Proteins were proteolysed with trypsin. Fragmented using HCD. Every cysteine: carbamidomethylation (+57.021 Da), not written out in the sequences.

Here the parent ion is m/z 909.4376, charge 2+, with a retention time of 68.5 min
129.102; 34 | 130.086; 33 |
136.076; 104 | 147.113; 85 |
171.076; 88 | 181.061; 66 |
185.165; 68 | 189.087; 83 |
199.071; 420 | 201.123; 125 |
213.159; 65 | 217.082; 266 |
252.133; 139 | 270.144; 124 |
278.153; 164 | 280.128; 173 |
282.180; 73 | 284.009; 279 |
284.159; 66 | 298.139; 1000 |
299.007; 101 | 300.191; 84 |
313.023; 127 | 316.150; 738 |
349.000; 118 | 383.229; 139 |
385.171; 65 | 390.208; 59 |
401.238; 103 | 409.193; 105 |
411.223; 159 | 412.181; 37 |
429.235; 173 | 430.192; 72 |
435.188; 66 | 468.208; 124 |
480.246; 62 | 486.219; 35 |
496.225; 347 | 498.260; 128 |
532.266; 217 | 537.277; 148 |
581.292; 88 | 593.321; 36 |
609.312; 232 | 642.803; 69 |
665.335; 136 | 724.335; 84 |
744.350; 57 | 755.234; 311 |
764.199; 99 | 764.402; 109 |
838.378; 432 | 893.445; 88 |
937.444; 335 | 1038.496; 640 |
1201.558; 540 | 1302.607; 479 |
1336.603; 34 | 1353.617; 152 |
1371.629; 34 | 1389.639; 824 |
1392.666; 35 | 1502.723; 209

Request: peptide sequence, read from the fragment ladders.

The neutral mass calculated from the precursor m/z 909.4376 and charge 2+ is 1816.861 Da.

Here is the y series, read from the C-terminus and starting from water plus a proton (19.018):
y1 147.113: +128.095 = K
y2 278.153: +131.040 = M
y3 409.193: +131.040 = M
y4 496.225: +87.032 = S
y5 609.312: +113.087 = L/I
y6 724.335: +115.023 = D
y7 838.378: +114.043 = N
y8 937.444: +99.066 = V
y9 1038.496: +101.052 = T
y10 1201.558: +163.062 = Y
y11 1302.607: +101.049 = T
y12 1389.639: +87.032 = S
y13 1502.723: +113.084 = L/I
Delta (MH+ - last y): 315.14 = a stretch of undetermined residues

b ions in order from the N-terminus, measured from a proton (1.007):
b2 217.082: +216.075 = a gap that fits D + T, or E + S (order open)
b3 316.150: +99.068 = V
b4 429.235: +113.085 = L/I

Result: [gap 216.075]VLSTYTVNDLSMMK, incomplete where a mass is shown. Any L could be I.

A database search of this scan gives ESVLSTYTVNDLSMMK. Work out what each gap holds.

The gap of 216.075 is ES, calculated 216.075.
Whole peptide: calculated 1816.859 Da, measured 1816.861.

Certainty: high, 99%
Fragment ions:
147.11 → y1
278.15 → y2
409.19 → y3
496.23 → y4
609.31 → y5
724.34 → y6
838.38 → y7
937.44 → y8
1038.50 → y9
1201.56 → y10
1302.61 → y11
1389.64 → y12
1502.72 → y13
217.08 → b2
316.15 → b3
429.24 → b4
129.10 → y1-H2O
130.09 → y1-NH3
642.80 → y11-H2O(2+)
1371.63 → y12-H2O
199.07 → b2-H2O
298.14 → b3-H2O
411.22 → b4-H2O
498.26 → b5-H2O
189.09 → a2
401.24 → a4
185.17 → internal-VL-CO
201.12 → internal-LS
213.16 → internal-VL
282.18 → internal-SVL-H2O
300.19 → internal-SVL
430.19 → internal-TVND
136.08 → immonium Y